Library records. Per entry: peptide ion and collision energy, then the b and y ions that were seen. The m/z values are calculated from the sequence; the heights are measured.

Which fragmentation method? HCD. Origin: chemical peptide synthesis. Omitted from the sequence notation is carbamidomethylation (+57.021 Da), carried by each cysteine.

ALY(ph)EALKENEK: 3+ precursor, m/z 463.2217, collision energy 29
[147.113,0.120] [y1]
[185.128,0.110] [b2]
[276.155,0.030] [y2]
[324.172,0.040] [y5++]
[390.198,0.050] [y3]
[416.232,0.080] [y7++]
[428.158,0.050] [b3]
[480.753,0.080] [y8++]
[519.241,0.140] [y4]
[557.201,0.130] [b4]
[602.268,1.000] [y9++]
[628.238,0.060] [b5]
[647.336,0.190] [y5]
[658.810,0.520] [y10++]
[760.420,0.080] [y6]
[831.457,0.150] [y7]
[960.500,0.060] [y8]

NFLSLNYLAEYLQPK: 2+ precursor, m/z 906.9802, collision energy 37
[147.113,0.160] [y1]
[244.166,1.000] [y2]
[262.119,1.000] [b2]
[372.224,0.170] [y3]
[375.203,0.790] [b3]
[462.235,0.220] [b4]
[485.308,0.170] [y4]
[648.372,0.230] [y5]
[777.414,0.130] [y6]
[848.451,0.200] [y7]
[852.425,0.020] [b7]
[961.535,0.140] [y8]
[1124.599,0.090] [y9]
[1238.642,0.090] [y10]
[1351.726,0.030] [y11]
[1438.758,0.070] [y12]

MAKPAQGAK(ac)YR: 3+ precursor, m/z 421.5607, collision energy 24
[175.119,0.140] [y1]
[203.085,0.060] [b2]
[254.648,0.040] [y3++]
[290.166,0.110] [y4++]
[314.168,0.050] [b6++]
[318.677,0.110] [y5++]
[338.182,0.220] [y2]
[466.751,0.750] [y8++]
[499.270,0.040] [b5]
[508.288,0.400] [y3]
[530.799,0.550] [y9++]
[566.317,1.000] [y10++]
[579.325,0.180] [y4]
[636.346,0.880] [y5]
[684.350,0.050] [b7]
[764.405,0.090] [y6]
[835.442,0.050] [y7]
[932.495,0.370] [y8]

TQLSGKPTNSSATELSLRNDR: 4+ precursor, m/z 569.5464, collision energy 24
[175.119,0.010] [y1]
[230.114,0.360] [b2]
[343.198,0.060] [b3]
[437.249,0.010] [y7++]
[552.294,0.020] [y9++]
[554.280,0.030] [y15+++]
[587.812,0.030] [y10++]
[615.985,0.070] [y17+++]
[631.328,0.030] [y11++]
[644.996,0.360] [y18+++]
[674.844,0.030] [y12++]
[682.691,1.000] [y19+++]
[725.377,0.010] [y20+++]
[830.916,0.090] [y15++]

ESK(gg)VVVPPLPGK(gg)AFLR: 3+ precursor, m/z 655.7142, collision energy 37
[175.119,0.160] [y1]
[217.082,0.020] [b2]
[288.203,0.040] [y2]
[329.182,0.020] [b5++]
[427.243,0.040] [b7++]
[435.271,0.040] [y3]
[451.764,0.390] [y7++]
[459.220,0.080] [b3]
[506.309,0.090] [y4]
[556.832,0.030] [y9++]
[558.288,0.070] [b4]
[605.359,0.330] [y10++]
[657.357,0.080] [b5]
[748.446,0.070] [y5]
[756.425,0.130] [b6]
[805.468,0.240] [y6]
[853.478,0.020] [b7]
[902.521,1.000] [y7]
[1015.605,0.100] [y8]
[1112.657,0.220] [y9]
[1209.710,0.090] [y10]

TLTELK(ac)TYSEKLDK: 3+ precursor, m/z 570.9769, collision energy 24
[147.113,0.010] [y1]
[215.139,0.120] [b2]
[262.140,0.010] [y2]
[316.187,0.010] [b3]
[503.319,0.010] [y4]
[577.309,0.040] [y9++]
[633.851,0.100] [y10++]
[698.372,0.080] [y11++]
[719.393,0.020] [y6]
[748.896,1.000] [y12++]
[805.438,0.040] [y13++]
[882.457,0.020] [y7]
[983.504,0.050] [y8]
[1153.610,0.010] [y9]

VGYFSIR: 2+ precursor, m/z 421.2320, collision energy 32
[157.097,0.130] [b2]
[175.119,0.170] [y1]
[288.203,0.040] [y2]
[320.160,0.030] [b3]
[343.187,0.010] [y5++]
[375.235,0.330] [y3]
[522.303,0.570] [y4]
[685.367,0.320] [y5]
[742.388,1.000] [y6]

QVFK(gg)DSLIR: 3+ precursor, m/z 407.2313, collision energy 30
[175.119,0.410] [y1]
[201.147,0.040] [y3++]
[228.134,0.070] [b2]
[244.663,0.020] [y4++]
[288.203,0.880] [y2]
[401.287,0.610] [y3]
[423.246,0.120] [y6++]
[488.319,0.930] [y4]
[496.780,0.140] [y7++]
[603.346,1.000] [y5]
[845.484,0.080] [y6]

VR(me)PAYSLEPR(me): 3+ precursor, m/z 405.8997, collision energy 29
[143.597,0.030] [y2++]
[189.135,0.160] [y1]
[264.661,0.030] [y4++]
[270.192,0.050] [b2]
[286.187,1.000] [y2]
[301.176,0.030] [b5++]
[344.692,0.050] [b6++]
[415.230,0.330] [y3]
[438.282,0.430] [b4]
[528.314,0.290] [y4]
[601.346,0.260] [b5]
[615.346,0.320] [y5]
[688.378,0.280] [b6]
[778.409,0.010] [y6]
[801.462,0.060] [b7]

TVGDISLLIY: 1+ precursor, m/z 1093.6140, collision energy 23
[373.172,0.051] [b4]
[486.256,0.167] [b5]
[521.333,0.013] [y4]
[573.288,0.115] [b6]
[608.365,0.051] [y5]
[686.372,0.410] [b7]
[721.449,0.026] [y6]
[799.456,1.000] [b8]
[893.498,0.026] [y8]
[912.540,0.961] [b9]

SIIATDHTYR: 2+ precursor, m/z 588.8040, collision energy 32
[175.119,0.270] [y1]
[201.123,0.730] [b2]
[314.207,0.310] [b3]
[338.182,0.050] [y2]
[346.162,0.020] [y5++]
[385.245,0.070] [b4]
[396.685,0.200] [y6++]
[432.204,0.390] [y7++]
[439.230,0.110] [y3]
[488.746,0.760] [y8++]
[545.288,0.050] [y9++]
[576.289,0.450] [y4]
[691.316,0.210] [y5]
[738.378,0.030] [b7]
[792.363,0.580] [y6]
[839.426,0.030] [b8]
[863.401,1.000] [y7]
[976.485,0.730] [y8]

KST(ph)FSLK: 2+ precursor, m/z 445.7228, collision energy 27
[147.113,1.000] [y1]
[216.134,0.213] [b2]
[260.197,0.262] [y2]
[347.229,0.295] [y3]
[397.148,0.098] [b3]
[494.297,0.721] [y4]
[544.217,0.016] [b4]
[631.249,0.131] [b5]
[744.333,0.180] [b6]
[762.343,0.426] [y6]

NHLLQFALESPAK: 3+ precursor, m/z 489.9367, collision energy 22
[147.113,0.020] [y1]
[218.150,0.010] [y2]
[252.109,0.030] [b2]
[303.672,0.180] [b5++]
[315.203,0.080] [y3]
[322.684,0.130] [y6++]
[358.203,0.090] [y7++]
[365.193,0.080] [b3]
[377.206,0.200] [b6++]
[402.235,0.200] [y4]
[412.724,0.300] [b7++]
[431.737,0.080] [y8++]
[469.266,0.040] [b8++]
[478.277,0.200] [b4]
[531.277,0.480] [y5]
[606.336,0.570] [b5]
[644.361,1.000] [y6]
[677.380,0.080] [y12++]
[715.398,0.400] [y7]
[753.404,0.380] [b6]
[824.441,0.250] [b7]
[862.467,0.210] [y8]
[937.525,0.020] [b8]

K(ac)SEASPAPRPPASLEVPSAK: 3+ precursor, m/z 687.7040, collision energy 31
[147.113,0.110] [y1]
[218.150,0.090] [y2]
[258.145,0.310] [b2]
[305.182,0.040] [y3]
[387.187,0.190] [b3]
[402.235,0.580] [y4]
[458.225,0.050] [b4]
[501.303,0.080] [y5]
[545.257,0.030] [b5]
[630.346,0.030] [y6]
[674.883,0.130] [y13++]
[710.401,0.070] [y14++]
[758.928,1.000] [y15++]
[802.444,0.480] [y16++]
[830.439,0.020] [b16++]
[837.962,0.420] [y17++]
[902.484,0.580] [y18++]
[946.000,0.490] [y19++]
[1095.604,0.050] [y11]